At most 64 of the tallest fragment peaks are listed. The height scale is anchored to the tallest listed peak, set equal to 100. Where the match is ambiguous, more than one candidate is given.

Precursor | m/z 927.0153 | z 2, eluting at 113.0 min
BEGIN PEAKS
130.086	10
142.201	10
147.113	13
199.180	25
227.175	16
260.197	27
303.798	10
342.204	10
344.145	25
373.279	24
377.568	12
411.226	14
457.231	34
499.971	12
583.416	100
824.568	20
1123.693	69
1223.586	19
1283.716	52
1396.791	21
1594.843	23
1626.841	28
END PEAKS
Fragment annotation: 130.086 (y1-NH3), 147.113 (y1), 199.180 (a2), 227.175 (b2), 260.197 (y2), 342.204 (b3), 344.145 (int. LDD), 373.279 (y3), 457.231 (b4), 583.416 (y5), 824.568 (y7), 1123.693 (y10), 1283.716 (y11), 1396.791 (y12), 1626.841 (y14)
Hits:
1) ILDDLC[Carbamidomethyl]GNQLQPLLIK (0.99)
Theoretical neutral mass: 1852.0128 Da
Error: +1.7 ppm
Explained intensity: 83%
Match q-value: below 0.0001

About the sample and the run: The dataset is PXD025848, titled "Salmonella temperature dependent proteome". Sample source (organism): Salmonella enterica subsp. enterica serovar Typhimurium str. 14028S. Sample conditions: strain: 14028s (NCTC 12023); genotype: wild type; material: whole cell lysate; treatment: growth temperature 20 °C; medium: LB medium. Cleaved with trypsin. MS instrument: Q Exactive.